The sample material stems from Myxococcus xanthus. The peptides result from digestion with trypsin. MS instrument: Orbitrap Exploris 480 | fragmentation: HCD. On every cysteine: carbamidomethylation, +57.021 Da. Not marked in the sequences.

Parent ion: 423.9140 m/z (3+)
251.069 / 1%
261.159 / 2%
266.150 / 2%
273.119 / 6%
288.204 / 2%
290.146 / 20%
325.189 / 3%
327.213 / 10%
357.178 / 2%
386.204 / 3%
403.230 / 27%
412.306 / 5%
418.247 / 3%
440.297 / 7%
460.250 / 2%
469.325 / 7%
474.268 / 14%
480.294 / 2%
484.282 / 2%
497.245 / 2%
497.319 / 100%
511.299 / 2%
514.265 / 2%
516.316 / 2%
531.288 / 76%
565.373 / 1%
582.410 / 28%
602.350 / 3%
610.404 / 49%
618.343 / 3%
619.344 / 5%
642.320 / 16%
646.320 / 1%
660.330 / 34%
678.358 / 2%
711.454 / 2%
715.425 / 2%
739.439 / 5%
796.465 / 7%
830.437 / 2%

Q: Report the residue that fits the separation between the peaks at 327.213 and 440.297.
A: The distance between the peaks is 113.084, which fits the residue mass of leucine or isoleucine (L/I), 113.084.

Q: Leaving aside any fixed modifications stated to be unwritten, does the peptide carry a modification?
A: None.

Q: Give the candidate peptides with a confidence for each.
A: RVALGLEGALDR (high, 99%)

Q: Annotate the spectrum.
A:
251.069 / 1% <none>
261.159 / 2% <none>
266.150 / 2% <y5++>
273.119 / 6% <y2-NH3>
288.204 / 2% <none>
290.146 / 20% <y2>
325.189 / 3% <none>
327.213 / 10% <b3>
357.178 / 2% <int GLEG>
386.204 / 3% <y3-NH3>
403.230 / 27% <y3>
412.306 / 5% <a4>
418.247 / 3% <none>
440.297 / 7% <b4>
460.250 / 2% <none>
469.325 / 7% <a5>
474.268 / 14% <y4>
480.294 / 2% <b5-NH3>
484.282 / 2% <none>
497.245 / 2% <none>
497.319 / 100% <b5>
511.299 / 2% <none>
514.265 / 2% <y5-NH3>
516.316 / 2% <none>
531.288 / 76% <y5>
565.373 / 1% <none>
582.410 / 28% <a6>
602.350 / 3% <none>
610.404 / 49% <b6>
618.343 / 3% <none>
619.344 / 5% <none>
642.320 / 16% <y6-H2O>
646.320 / 1% <none>
660.330 / 34% <y6>
678.358 / 2% <none>
711.454 / 2% <a7>
715.425 / 2% <none>
739.439 / 5% <b7>
796.465 / 7% <b8>
830.437 / 2% <y8>

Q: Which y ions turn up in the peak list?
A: y2, y3, y4, y5, y6 and y8.